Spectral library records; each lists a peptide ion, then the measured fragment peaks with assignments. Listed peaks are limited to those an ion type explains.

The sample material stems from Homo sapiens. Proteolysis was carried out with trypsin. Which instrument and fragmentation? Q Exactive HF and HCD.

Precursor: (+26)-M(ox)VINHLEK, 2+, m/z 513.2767
110.072,26.6 H immonium
129.103,21.1 y1-H2O
130.087,13.6 y1-NH3
146.064,100.0 a1
147.113,17.9 y1
245.132,52.1 a2
255.117,7.5 b2-H2O
273.127,18.1 b2
365.194,34.7 int(INH)
478.278,12.2 int(INHL)
526.300,13.9 y4
640.344,19.4 y5
736.403,8.6 y6-NH3
753.427,52.1 y6
852.496,17.2 y7
Certainty: very likely

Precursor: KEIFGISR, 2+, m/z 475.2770
120.081,26.7 F immonium
158.093,13.7 y1-NH3
175.119,59.4 y1
240.135,11.7 b2-H2O
258.143,11.4 b2
262.151,18.4 y2
358.211,8.2 y3-NH3
375.236,100.0 y3
432.258,11.8 y4
579.327,31.2 y5
692.411,35.4 y6
821.454,37.1 y7
Certainty: near certain